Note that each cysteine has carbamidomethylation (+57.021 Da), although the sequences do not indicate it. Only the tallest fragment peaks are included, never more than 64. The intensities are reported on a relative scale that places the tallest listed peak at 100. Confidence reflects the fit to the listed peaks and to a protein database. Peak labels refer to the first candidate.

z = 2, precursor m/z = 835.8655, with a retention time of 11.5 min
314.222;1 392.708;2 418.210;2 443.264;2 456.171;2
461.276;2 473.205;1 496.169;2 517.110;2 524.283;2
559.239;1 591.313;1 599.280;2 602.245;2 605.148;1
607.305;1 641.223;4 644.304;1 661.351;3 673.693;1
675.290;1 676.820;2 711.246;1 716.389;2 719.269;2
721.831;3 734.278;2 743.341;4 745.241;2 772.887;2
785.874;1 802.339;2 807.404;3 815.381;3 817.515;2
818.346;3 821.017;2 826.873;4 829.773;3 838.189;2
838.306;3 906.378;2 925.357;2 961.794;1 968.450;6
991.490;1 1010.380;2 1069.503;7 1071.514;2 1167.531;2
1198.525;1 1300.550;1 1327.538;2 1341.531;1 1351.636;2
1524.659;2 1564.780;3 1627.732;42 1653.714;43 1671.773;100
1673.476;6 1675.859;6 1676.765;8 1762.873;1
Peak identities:
461.276	y4
661.351	y6 +AE
968.450	y8 +CF
1069.503	y9 +T
1198.525	y10 +E
473.205	b4
602.245	b5 +E
1010.380	b8 +TCF
314.222	y3-18
443.264	y4-18
456.171	b4-17
826.873	p-18^2+
Proposed peptides:
- [Carbamyl]-ADDKETCFAEEGKK (prob. 20%)
- ADDK[Carbamyl]ETCFAEEGKK (prob. 20%)
- anything else (prob. 60%)
Too few site-determining ions to place the modification firmly.

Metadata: This one is from Homo sapiens. The digesting enzyme was trypsin. Instrument for these spectra: maXis.